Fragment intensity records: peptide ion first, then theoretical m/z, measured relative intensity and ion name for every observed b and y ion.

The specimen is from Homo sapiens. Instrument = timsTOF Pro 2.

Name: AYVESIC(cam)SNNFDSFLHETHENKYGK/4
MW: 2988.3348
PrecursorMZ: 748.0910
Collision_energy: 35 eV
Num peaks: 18
235.108 62 b2
334.176 34 b3
367.198 64 y3
463.219 33 b4
550.251 48 b5
553.267 71 y9^2
609.336 29 y5
621.797 100 y10^2
678.339 61 y11^2
795.389 68 y13^2
823.365 16 b7
852.902 69 y14^2
926.437 70 y15^2
1007.436 36 b17^2
1083.996 35 y18^2
1138.483 31 b10
1164.011 70 y19^2
1264.069 32 y21^2

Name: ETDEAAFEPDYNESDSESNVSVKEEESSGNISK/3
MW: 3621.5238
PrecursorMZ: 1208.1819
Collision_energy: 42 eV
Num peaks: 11
475.167 78 b4
518.293 70 y5
546.204 83 b5
617.241 100 b6
764.310 62 b7
893.352 48 b8
1178.025 43 y22^2
1207.580 53 y11
1365.597 49 y25^2
1382.538 52 b12
1393.681 44 y13

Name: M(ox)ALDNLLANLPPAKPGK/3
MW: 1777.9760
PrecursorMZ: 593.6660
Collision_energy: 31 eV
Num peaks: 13
332.164 56 b3
347.716 97 y7^2
500.319 56 y5
561.234 89 b5
597.372 12 y6
674.318 56 b6
694.425 72 y7
780.959 25 y15^2
787.402 48 b7
807.509 51 y8
858.439 20 b8
972.482 41 b9
992.589 100 y10

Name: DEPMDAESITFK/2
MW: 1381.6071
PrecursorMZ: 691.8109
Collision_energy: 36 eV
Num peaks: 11
245.077 73 b2
342.130 70 b3
395.229 80 y3
588.197 27 b5
595.345 48 y5
724.388 46 y6
795.425 100 y7
875.309 8 b8
910.452 34 y8
1041.492 50 y9
1138.545 36 y10

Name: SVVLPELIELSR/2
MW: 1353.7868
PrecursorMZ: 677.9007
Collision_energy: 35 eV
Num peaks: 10
286.176 33 b3
375.235 49 y3
399.260 35 b4
504.278 39 y4
617.362 51 y5
730.446 50 y6
859.488 35 y7
956.541 62 y8
1069.625 16 y9
1168.694 100 y10

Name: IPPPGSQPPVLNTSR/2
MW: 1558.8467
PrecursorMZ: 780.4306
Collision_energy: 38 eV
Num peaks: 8
549.303 100 b6
677.362 44 b7
774.414 8 b8
883.500 95 y8
1011.558 74 y9
1155.612 56 y11
1252.664 60 y12
1349.717 78 y13

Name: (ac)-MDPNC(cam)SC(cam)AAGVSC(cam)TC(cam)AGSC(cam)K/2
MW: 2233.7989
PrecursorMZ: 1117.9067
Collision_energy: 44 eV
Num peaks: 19
307.143 61 y2
451.197 37 y4
500.181 81 b4
522.234 59 y5
660.212 65 b5
682.265 20 y6
747.244 6 b6
783.312 63 y7
907.274 57 b7
943.343 61 y8
978.311 40 b8
1030.375 100 y9
1049.349 77 b9
1106.370 22 b10
1129.443 43 y10
1186.465 97 y11
1205.438 58 b11
1257.502 67 y12
1328.539 49 y13